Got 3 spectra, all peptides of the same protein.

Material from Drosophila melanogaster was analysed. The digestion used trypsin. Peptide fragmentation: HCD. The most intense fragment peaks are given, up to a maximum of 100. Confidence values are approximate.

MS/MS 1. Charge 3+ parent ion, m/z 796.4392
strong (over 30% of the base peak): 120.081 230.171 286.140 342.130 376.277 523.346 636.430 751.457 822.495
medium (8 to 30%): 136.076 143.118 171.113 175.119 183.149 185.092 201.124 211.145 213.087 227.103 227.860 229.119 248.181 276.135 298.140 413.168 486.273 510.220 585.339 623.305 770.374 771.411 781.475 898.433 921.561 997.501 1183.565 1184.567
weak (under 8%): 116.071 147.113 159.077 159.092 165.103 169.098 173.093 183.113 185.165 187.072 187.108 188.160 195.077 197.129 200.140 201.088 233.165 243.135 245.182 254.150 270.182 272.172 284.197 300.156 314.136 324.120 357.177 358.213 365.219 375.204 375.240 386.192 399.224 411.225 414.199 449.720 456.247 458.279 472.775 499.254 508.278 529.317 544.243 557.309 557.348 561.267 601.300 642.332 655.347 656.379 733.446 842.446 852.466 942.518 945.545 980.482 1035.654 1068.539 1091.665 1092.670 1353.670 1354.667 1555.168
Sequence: DPEAPIFQVADIGIVADLFK[+229.1629] - very high, 99%
Interpreted peaks:
523.346: y2
376.277: y1
230.171: intact tag
120.081: immonium F
751.457: y4
636.430: y3
822.495: y5
342.130: b3
286.140: internal VAD
171.113: internal VA
898.433: b8
413.168: b4
276.135: internal FQ
921.561: y6
213.087: b2
143.118: internal VA-CO
486.273: internal PIFQ
183.149: internal PI-CO
211.145: internal PI
770.374: b7
623.305: b6
201.124: internal DI-CO
298.140: internal PEA
585.339: internal PIFQV
1184.567: b11 13C
997.501: b9
185.092: a2
1183.565: b11
510.220: b5
227.103: internal PE
229.119: internal DI
324.120: b3-H2O
358.213: internal PIF
656.379: internal PIFQVA
270.182: internal GIV
187.072: internal AD
399.224: internal VADI
414.199: internal QVAD
1092.670: y8 13C
201.088: internal EA
300.156: internal ADI
195.077: b2-H2O
1068.539: b10
508.278: internal PEAPI
1091.665: y8
314.136: a3
375.204: internal FQV
284.197: internal IGI
357.177: internal ADIG
159.077: internal AD-CO
1353.670: b13
169.098: internal AP
655.347: internal PEAPIF
411.225: internal EAPI
980.482: b9-NH3
173.093: internal EA-CO
733.446: y4-H2O

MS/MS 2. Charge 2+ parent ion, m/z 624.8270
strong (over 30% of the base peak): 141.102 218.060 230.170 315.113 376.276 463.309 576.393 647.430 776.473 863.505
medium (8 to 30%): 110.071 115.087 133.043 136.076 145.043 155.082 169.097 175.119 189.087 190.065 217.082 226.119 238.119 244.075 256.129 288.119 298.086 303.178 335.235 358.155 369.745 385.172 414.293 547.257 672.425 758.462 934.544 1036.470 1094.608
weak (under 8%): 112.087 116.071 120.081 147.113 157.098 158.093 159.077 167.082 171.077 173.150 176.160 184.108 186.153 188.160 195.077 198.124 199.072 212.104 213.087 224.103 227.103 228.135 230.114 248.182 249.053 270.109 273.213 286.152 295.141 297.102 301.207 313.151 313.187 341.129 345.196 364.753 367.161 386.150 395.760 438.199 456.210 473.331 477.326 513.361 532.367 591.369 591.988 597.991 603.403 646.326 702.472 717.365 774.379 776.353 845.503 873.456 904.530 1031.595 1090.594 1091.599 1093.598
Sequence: C[+57.0215]GPASEALSK[+229.1629] - very high, 99%
Interpreted peaks:
463.309: y2
230.170: intact tag
315.113: b3
647.430: y4
376.276: y1
576.393: y3
863.505: y6
776.473: y5
218.060: b2
141.102: internal PA-CO
169.097: internal PA
934.544: y7
155.082: internal GP
358.155: a4
238.119: internal PAS-H2O
217.082: internal SE
256.129: internal PAS
226.119: internal GPA
133.043: a1
189.087: internal SE-CO
190.065: a2
288.119: internal ASE
758.462: y5-H2O
385.172: internal PASE
1031.595: y8
270.109: internal ASE-H2O
456.210: internal PASEA
159.077: internal AS
386.150: b4
199.072: internal SE-H2O
313.151: internal GPAS
297.102: b3-H2O

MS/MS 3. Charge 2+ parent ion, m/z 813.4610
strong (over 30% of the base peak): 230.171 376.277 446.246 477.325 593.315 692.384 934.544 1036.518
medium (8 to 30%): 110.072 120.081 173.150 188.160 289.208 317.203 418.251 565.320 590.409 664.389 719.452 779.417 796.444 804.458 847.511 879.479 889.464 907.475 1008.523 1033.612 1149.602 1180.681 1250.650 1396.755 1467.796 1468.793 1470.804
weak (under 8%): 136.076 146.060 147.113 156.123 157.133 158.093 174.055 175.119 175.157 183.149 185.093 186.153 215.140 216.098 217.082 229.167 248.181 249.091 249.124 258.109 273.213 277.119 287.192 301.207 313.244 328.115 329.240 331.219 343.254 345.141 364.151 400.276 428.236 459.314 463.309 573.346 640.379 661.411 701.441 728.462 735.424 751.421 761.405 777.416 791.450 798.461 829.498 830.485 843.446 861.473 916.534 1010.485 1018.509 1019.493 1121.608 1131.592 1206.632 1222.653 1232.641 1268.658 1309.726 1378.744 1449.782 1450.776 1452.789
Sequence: [+229.1629]-SEFVSQELTK[+229.1629] - very high, 99%
Interpreted peaks:
230.171: intact tag
593.315: b3
446.246: b2
1036.518: b7
934.544: y6
692.384: b4
376.277: y1
477.325: y2
590.409: y3
779.417: b5
565.320: a3
317.203: b1
907.475: b6
1149.602: b8
418.251: a2
719.452: y4
664.389: a4
1033.612: y7
1180.681: y8
847.511: y5
804.458: p-H2O(2+)
1008.523: a7
120.081: immonium F
289.208: a1
1250.650: b9
879.479: a6
889.464: b6-H2O
1309.726: y9
761.405: b5-H2O
345.141: internal SQE
216.098: internal SQ
830.485: y5-NH3
701.441: y4-H2O
751.421: a5
916.534: y6-H2O
1121.608: a8
1018.509: b7-H2O
428.236: b2-H2O
1232.641: b9-H2O
277.119: internal EF
459.314: y2-H2O
215.140: internal LT
1222.653: a9
249.124: internal EF-CO
1019.493: b7-NH3
829.498: y5-H2O
258.109: internal QE
1131.592: b8-H2O

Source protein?
LD07532p (wal, Q7KLW5).

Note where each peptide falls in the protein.
CGPASEALSK (69-78), SEFVSQELTK (207-216), DPEAPIFQVADIGIVADLFK (312-331).

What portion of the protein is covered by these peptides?
That is 40 of 340 residues, so 12%.